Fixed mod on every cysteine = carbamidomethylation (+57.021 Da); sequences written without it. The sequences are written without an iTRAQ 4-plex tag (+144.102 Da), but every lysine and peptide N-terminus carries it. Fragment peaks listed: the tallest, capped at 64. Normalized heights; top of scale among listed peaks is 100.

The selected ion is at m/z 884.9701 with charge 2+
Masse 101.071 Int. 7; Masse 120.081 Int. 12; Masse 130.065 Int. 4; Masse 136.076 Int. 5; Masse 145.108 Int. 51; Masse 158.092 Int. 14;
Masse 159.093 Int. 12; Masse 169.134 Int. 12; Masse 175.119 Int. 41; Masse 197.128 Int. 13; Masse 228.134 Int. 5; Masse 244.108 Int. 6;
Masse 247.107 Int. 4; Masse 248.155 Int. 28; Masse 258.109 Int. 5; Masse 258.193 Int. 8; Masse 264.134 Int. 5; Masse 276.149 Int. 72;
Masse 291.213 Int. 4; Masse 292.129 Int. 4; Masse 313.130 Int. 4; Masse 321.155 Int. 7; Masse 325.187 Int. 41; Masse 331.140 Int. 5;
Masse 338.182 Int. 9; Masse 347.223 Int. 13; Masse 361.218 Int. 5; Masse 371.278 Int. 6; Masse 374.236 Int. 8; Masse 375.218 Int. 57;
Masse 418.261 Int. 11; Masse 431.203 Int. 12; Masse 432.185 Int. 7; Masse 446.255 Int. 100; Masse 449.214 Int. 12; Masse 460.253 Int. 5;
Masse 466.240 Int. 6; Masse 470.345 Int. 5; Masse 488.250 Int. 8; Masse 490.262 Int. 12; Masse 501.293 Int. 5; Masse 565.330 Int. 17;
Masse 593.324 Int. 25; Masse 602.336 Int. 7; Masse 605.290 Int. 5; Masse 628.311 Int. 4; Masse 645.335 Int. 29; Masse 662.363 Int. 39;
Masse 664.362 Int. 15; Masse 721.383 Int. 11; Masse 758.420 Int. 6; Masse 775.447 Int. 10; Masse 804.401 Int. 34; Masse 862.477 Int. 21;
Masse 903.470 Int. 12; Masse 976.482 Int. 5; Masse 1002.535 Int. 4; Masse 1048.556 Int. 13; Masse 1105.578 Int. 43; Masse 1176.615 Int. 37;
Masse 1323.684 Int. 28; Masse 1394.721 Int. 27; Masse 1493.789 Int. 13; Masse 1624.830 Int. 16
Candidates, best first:
#1 MVAFAGWSLPVQYR (99%)
Chemical formula: C81[13C]3H125N20[15N]O19S | Calculated mass: 1767.9252 Da | Precursor mass error: +0.2 ppm | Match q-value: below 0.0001 | Residues the ladder does not order: P10-V11
Peak annotations: 101.071 = immonium Q; 120.081 = immonium F; 136.076 = immonium Y; 145.108 = intact tag; 158.092 = y1-NH3; 159.093 = immonium W; 169.134 = int. PV-CO; 175.119 = y1; 197.128 = int. PV; 228.134 = int. VQ; 244.108 = int. GW; 248.155 = a1; 264.134 = int. QY-CO; 276.149 = b1; 292.129 = int. QY; 313.130 = int. GWS-H2O; 321.155 = y2-NH3; 325.187 = int. PVQ; 331.140 = int. GWS; 338.182 = y2; 347.223 = a2; 375.218 = b2; 418.261 = a3; 446.255 = b3; 449.214 = y3-NH3; 466.240 = y3; 488.250 = int. PVQY; 565.330 = a4; 593.324 = b4; 645.335 = y5-NH3; 662.363 = y5; 664.362 = b5; 721.383 = b6; 758.420 = y6-NH3; 775.447 = y6; 862.477 = y7; 976.482 = b8-H2O; 1048.556 = y8; 1105.578 = y9; 1176.615 = y10; 1323.684 = y11; 1394.721 = y12; 1493.789 = y13

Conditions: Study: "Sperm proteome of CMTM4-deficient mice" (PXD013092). Organism(s): Mus musculus. Conditions of this sample: material: sperm; itraq mix: Cmtm4 knockout and wild type. Protease used: trypsin. MS instrument: Q Exactive.